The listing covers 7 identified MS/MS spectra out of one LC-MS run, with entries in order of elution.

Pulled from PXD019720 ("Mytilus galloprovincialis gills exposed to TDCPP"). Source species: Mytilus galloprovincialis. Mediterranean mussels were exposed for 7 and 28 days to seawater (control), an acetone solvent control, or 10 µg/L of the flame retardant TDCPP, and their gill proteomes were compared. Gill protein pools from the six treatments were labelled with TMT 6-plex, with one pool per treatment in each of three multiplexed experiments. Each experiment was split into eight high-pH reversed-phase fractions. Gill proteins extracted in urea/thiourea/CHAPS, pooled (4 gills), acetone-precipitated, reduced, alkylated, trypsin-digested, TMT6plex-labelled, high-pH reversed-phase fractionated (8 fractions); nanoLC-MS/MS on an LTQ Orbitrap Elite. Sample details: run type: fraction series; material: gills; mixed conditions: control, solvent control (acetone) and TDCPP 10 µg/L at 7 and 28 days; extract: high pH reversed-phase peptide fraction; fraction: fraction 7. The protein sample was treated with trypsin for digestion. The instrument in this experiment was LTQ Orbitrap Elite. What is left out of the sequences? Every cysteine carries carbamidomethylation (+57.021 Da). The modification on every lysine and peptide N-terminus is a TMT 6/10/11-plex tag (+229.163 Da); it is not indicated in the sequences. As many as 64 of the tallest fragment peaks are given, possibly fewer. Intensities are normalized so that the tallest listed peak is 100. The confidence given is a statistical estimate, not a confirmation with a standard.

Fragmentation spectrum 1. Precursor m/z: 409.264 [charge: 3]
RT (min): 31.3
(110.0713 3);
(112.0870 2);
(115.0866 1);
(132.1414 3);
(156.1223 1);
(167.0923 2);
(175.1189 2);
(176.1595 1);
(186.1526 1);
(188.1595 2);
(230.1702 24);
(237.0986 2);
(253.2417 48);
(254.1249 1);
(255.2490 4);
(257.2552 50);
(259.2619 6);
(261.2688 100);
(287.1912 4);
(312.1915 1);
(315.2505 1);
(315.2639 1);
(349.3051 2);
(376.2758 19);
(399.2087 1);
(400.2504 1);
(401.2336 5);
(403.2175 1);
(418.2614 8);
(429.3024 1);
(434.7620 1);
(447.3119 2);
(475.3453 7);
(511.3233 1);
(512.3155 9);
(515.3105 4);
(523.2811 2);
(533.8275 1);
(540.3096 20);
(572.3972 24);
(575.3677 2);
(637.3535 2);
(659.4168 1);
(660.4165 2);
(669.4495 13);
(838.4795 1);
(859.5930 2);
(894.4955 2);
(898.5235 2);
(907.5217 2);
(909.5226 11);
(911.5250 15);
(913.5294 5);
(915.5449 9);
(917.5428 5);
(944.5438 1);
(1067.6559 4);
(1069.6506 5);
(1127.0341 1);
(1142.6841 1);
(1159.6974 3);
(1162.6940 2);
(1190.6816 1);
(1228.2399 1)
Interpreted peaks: 376.2758 -> y1 +K; 475.3453 -> y2 +V; 572.3972 -> y3 +P; 669.4495 -> y4 +P; 287.1912 -> b1 +G; 401.2336 -> b2 +N; 540.3096 -> b3-NH3; 112.0870 -> R-NH3 immonium; 230.1702 -> whole tag
Potential peptides:
1. GNRPPVK - 0.99
Calculated monoisotopic mass: 1224.7708 Da
Explained intensity: 25%
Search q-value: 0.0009
Protein: Hydrocephalus-inducing protein (MGAL_10B001157, A0A8B6GDL3)
Order not fixed by the main ion series: none

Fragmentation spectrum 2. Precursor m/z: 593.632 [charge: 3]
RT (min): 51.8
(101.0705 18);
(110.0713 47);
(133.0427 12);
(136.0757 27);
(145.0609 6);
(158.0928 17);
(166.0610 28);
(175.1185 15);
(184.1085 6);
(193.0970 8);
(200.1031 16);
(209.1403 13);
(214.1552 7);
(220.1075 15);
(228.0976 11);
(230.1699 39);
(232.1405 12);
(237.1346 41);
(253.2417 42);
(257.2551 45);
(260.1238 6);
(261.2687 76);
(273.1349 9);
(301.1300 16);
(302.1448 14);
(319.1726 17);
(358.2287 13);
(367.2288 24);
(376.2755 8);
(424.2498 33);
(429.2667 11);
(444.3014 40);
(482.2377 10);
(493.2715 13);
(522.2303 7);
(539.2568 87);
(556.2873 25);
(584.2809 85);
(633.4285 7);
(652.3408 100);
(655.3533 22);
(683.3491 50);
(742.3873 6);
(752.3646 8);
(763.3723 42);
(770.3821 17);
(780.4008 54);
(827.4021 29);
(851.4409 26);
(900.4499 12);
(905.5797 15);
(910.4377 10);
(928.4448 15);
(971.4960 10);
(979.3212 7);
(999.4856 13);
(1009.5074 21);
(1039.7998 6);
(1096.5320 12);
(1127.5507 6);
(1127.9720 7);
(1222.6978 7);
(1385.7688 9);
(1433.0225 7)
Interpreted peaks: 175.1185 -> y1 +R; 232.1405 -> y2 +G; 319.1726 -> y3 +S; 482.2377 -> y4 +Y; 539.2568 -> y5 +G; 652.3408 -> y6 +L; 780.4008 -> y7 +Q; 851.4409 -> y8 +A; 1009.5074 -> y10 +GT; 1096.5320 -> y11 +S; 367.2288 -> b1 +H; 424.2498 -> b2 +G; 584.2809 -> b3 +C; 683.3491 -> b4 +V; 770.3821 -> b5 +S; 827.4021 -> b6 +G; 928.4448 -> b7 +T; 999.4856 -> b8 +A; 1127.5507 -> b9 +Q; 158.0928 -> y1-NH3; 302.1448 -> y3-NH3; 522.2303 -> y5-NH3; 763.3723 -> y7-NH3; 752.3646 -> b5-H2O; 910.4377 -> b7-H2O; 556.2873 -> a3; 655.3533 -> a4; 742.3873 -> a5; 900.4499 -> a7; 971.4960 -> a8; 145.0609 -> int(SG); 200.1031 -> int(AQ); 101.0705 -> Q immonium; 110.0713 -> H immonium; 133.0427 -> C(cam) immonium; 136.0757 -> Y immonium; 230.1699 -> whole tag
Potential peptides:
1. HGCVSGTAQLGYSGR - 0.99
Calculated monoisotopic mass: 1777.8733 Da
Explained intensity: 67%
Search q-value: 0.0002
Protein: H-type lectin domain-containing protein (MGAL_10B088974, A0A8B6FPG5)
Order not fixed by the main ion series: none

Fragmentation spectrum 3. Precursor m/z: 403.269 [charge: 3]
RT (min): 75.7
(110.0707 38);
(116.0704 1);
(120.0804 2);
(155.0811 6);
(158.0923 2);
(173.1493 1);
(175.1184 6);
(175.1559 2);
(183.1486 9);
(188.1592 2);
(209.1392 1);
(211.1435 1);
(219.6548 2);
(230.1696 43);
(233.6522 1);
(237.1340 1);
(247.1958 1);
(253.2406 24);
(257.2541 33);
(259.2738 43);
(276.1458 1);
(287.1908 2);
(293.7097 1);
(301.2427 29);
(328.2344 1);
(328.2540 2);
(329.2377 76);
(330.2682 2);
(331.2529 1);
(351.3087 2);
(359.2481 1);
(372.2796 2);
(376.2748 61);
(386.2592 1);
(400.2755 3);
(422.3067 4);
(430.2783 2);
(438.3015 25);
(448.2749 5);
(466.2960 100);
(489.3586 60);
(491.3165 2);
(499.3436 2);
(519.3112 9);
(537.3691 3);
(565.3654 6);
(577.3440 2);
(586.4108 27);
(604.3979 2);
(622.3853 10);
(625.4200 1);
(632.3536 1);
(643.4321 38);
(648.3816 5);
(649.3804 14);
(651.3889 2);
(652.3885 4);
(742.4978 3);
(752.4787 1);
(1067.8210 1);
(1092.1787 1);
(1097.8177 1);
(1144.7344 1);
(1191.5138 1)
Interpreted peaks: 376.2748 -> y1 +K; 489.3586 -> y2 +L; 586.4108 -> y3 +P; 293.7097 -> y3++; 643.4321 -> y4 +G; 742.4978 -> y5 +V; 329.2377 -> b1 +V; 466.2960 -> b2 +H; 233.6522 -> b2++; 565.3654 -> b3 +V; 622.3853 -> b4 +G; 359.2481 -> y1-NH3; 625.4200 -> y4-H2O; 301.2427 -> a1; 438.3015 -> a2; 537.3691 -> a3; 604.3979 -> p++; 155.0811 -> int(GP); 183.1486 -> int(PL-CO); 209.1392 -> int(HV-CO); 211.1435 -> int(PL); 237.1340 -> int(HV); 110.0707 -> H immonium; 230.1696 -> whole tag
Potential peptides:
1. VHVGPLK - 0.99
Calculated monoisotopic mass: 1206.7854 Da
Explained intensity: 73%
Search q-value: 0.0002
Order not fixed by the main ion series: none

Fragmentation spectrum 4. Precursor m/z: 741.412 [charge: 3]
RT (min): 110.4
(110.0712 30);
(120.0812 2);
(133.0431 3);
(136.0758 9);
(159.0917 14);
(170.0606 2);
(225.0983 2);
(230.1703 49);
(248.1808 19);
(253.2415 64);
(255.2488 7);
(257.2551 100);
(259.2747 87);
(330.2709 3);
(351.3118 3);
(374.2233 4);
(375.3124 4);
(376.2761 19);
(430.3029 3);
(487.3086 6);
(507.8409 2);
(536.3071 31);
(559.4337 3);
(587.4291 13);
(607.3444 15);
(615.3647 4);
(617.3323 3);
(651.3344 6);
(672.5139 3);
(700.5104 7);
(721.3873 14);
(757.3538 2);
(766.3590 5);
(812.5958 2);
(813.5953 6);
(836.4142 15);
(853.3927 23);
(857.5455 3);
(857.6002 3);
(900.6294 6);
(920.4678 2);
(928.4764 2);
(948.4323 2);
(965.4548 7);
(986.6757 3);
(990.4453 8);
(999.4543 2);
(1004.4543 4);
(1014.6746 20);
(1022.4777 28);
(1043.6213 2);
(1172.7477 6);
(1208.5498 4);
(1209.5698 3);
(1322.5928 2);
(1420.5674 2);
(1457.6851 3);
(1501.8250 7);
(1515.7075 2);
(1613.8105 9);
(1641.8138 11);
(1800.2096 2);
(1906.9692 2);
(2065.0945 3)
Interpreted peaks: 376.2761 -> y1 +K; 536.3071 -> y2 +C; 607.3444 -> y3 +A; 721.3873 -> y4 +N; 836.4142 -> y5 +D; 965.4548 -> y6 +E; 1022.4777 -> y7 +G; 1208.5498 -> y8 +W; 1322.5928 -> y9 +N; 587.4291 -> b1 +K; 700.5104 -> b2 +I; 813.5953 -> b3 +L; 900.6294 -> b4 +S; 1014.6746 -> b5 +N; 507.8409 -> b5++; 948.4323 -> y6-NH3; 559.4337 -> a1; 672.5139 -> a2; 986.6757 -> a5; 133.0431 -> C(cam) immonium; 159.0917 -> W immonium; 230.1703 -> whole tag
Potential peptides:
1. KILSNWGEDNACK - 0.99
Calculated monoisotopic mass: 2221.2134 Da
Explained intensity: 36%
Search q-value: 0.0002
Protein: Mesencephalic astrocyte-derived neurotrophic factor homolog (MGAL_10B080209, A0A8B6DAP3)
Order not fixed by the main ion series: none

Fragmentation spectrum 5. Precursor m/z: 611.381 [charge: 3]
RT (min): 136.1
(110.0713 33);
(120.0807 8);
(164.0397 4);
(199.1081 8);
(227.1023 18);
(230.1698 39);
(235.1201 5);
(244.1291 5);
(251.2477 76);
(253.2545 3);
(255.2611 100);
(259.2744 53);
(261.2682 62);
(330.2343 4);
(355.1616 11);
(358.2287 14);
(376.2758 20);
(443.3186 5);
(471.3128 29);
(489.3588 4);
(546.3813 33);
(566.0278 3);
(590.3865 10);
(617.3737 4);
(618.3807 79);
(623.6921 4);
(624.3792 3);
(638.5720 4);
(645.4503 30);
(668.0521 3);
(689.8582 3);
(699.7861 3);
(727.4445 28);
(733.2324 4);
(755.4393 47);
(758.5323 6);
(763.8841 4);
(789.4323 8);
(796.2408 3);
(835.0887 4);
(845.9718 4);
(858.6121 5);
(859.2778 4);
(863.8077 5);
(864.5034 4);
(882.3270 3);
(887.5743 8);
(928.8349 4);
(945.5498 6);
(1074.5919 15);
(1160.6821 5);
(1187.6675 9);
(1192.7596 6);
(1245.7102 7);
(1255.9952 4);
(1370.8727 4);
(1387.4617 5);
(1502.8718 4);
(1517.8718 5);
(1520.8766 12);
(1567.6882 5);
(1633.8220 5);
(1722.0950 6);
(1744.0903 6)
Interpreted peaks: 376.2758 -> y1 +K; 489.3588 -> y2 +I; 546.3813 -> y3 +G; 645.4503 -> y4 +V; 758.5323 -> y5 +I; 887.5743 -> y6 +E; 1245.7102 -> y9 +GWD; 945.5498 -> b4; 1074.5919 -> b5 +E; 1187.6675 -> b6 +I; 230.1698 -> whole tag
Potential peptides:
1. KGWDEIVGIK - 0.90
Calculated monoisotopic mass: 1831.1176 Da
Explained intensity: 19%
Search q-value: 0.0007
Protein: MORN repeat-containing protein 5 (MGAL_10B077355, A0A8B6CAQ2)
Order not fixed by the main ion series: G2-D4

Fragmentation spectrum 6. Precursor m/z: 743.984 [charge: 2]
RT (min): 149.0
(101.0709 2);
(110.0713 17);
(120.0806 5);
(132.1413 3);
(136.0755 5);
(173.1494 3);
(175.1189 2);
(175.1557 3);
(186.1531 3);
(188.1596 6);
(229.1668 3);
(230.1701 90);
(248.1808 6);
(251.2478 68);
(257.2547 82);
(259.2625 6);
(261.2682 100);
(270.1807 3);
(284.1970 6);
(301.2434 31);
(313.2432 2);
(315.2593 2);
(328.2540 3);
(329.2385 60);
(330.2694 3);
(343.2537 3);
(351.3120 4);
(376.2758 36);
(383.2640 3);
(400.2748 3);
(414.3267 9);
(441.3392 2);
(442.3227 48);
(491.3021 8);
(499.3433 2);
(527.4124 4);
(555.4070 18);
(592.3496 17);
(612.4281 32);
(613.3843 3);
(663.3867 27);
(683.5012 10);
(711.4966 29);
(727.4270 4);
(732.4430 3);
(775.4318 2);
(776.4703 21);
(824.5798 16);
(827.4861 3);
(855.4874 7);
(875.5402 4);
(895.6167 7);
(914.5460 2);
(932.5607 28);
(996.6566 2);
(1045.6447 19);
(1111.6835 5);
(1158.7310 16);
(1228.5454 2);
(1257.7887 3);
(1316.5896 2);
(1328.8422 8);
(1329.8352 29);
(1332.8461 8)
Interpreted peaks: 376.2758 -> y1 +K; 491.3021 -> y2 +D; 592.3496 -> y3 +T; 663.3867 -> y4 +A; 776.4703 -> y5 +I; 875.5402 -> y6 +V; 932.5607 -> y7 +G; 1045.6447 -> y8 +I; 1158.7310 -> y9 +I; 329.2385 -> b1 +V; 442.3227 -> b2 +I; 555.4070 -> b3 +I; 612.4281 -> b4 +G; 711.4966 -> b5 +V; 824.5798 -> b6 +I; 895.6167 -> b7 +A; 996.6566 -> b8 +T; 1111.6835 -> b9 +D; 914.5460 -> y7-H2O; 301.2434 -> a1; 414.3267 -> a2; 527.4124 -> a3; 683.5012 -> a5; 270.1807 -> int(IGV); 284.1970 -> int(IIG); 383.2640 -> int(IIGV); 230.1701 -> whole tag
Potential peptides:
1. VIIGVIATDK - 0.99
Calculated monoisotopic mass: 1485.9536 Da
Explained intensity: 57%
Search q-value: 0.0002
Protein: Protocadherin Fat 4 (MGAL_10B034326, A0A8B6E396)
Order not fixed by the main ion series: none

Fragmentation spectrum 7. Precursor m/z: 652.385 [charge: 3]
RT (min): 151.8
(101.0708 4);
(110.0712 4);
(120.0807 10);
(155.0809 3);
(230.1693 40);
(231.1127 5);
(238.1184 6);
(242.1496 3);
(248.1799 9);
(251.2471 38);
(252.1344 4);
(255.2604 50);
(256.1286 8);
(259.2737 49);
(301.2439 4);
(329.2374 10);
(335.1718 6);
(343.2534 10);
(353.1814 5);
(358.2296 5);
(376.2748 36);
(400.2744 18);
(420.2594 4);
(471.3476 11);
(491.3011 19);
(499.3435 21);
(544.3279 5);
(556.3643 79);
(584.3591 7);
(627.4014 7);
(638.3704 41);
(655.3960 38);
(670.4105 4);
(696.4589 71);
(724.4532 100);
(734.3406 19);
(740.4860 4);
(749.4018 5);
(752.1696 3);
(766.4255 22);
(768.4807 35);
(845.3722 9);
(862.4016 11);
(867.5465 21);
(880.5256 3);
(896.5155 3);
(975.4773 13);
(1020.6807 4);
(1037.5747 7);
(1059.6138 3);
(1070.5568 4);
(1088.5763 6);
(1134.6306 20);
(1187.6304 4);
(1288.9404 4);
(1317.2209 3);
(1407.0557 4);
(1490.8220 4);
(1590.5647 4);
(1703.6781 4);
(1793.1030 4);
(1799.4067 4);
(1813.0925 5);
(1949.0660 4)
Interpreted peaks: 376.2748 -> y1 +K; 491.3011 -> y2 +D; 638.3704 -> y3 +F; 766.4255 -> y4 +Q; 1037.5747 -> y7 +GTL; 1134.6306 -> y8 +P; 343.2534 -> b1 +L; 400.2744 -> b2 +G; 499.3435 -> b3 +V; 556.3643 -> b4 +G; 724.4532 -> b6 +PA; 749.4018 -> y4-NH3; 471.3476 -> a3; 696.4589 -> a6; 155.0809 -> int(GP); 238.1184 -> int(PGT-H2O); 242.1496 -> int(LQ); 252.1344 -> int(PPG); 256.1286 -> int(PGT); 353.1814 -> int(PPGT); 101.0708 -> Q immonium; 120.0807 -> F immonium; 230.1693 -> whole tag
Potential peptides:
1. LGVGPAPPGTLQFDK - 0.99
Calculated monoisotopic mass: 1954.1293 Da
Explained intensity: 56%
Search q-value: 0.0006
Protein: Nucleolin (MGAL_10B010794, A0A8B6CDF0)
Order not fixed by the main ion series: P5-A6, G9-L11